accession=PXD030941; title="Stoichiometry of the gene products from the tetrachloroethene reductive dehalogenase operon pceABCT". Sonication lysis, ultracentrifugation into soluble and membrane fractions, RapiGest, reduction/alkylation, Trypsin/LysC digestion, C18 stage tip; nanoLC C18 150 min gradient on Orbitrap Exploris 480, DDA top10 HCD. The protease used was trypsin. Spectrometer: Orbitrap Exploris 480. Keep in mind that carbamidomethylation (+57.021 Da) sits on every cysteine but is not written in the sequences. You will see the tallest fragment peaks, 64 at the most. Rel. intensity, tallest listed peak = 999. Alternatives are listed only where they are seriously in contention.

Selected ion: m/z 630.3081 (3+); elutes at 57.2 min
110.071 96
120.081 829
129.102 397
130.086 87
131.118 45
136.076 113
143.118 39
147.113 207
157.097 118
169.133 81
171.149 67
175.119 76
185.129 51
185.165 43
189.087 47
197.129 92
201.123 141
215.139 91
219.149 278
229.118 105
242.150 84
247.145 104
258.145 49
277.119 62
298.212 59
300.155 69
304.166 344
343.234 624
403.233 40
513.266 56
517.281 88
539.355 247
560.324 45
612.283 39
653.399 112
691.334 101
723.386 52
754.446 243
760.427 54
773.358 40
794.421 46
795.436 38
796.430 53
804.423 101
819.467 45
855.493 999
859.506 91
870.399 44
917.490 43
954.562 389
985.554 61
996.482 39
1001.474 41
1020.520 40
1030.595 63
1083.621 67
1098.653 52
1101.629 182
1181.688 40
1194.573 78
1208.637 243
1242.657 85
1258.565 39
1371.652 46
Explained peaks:
y(1) +K: 147.113
y(6): 773.358
y(8) +DI: 1001.474
y(11) +GAE: 1258.565
y(12) +I: 1371.652
b(2) +IQ: 242.150
y(1)-H2O: 129.102
y(1)-NH3: 130.086
y(2)-H2O: 258.145
y(11)-CH4SO: 1194.573
imm. H: 110.071
imm. F: 120.081
First choice: IQFEIGAEDIHM[Oxidation]NVEK
Posterior probability: 90%
Modifications: oxidation on M12
Monoisotopic mass: 1887.9037 Da
Error: -0.6 ppm
Explained intensity: 24%
Cleavages seen: 6 of 15
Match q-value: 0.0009
Precursor neutral mass: 1887.902 Da
Probable second peptide in the scan: GVFVTTNPVPVK [z=2] - b(2) 157.097, b(3) 304.166, y(3) 343.234, b(4) 403.233, y(5) 539.355, y(6) 653.399, y(7) 754.446, y(8) 855.493, y(9) 954.562, y(10) 1101.629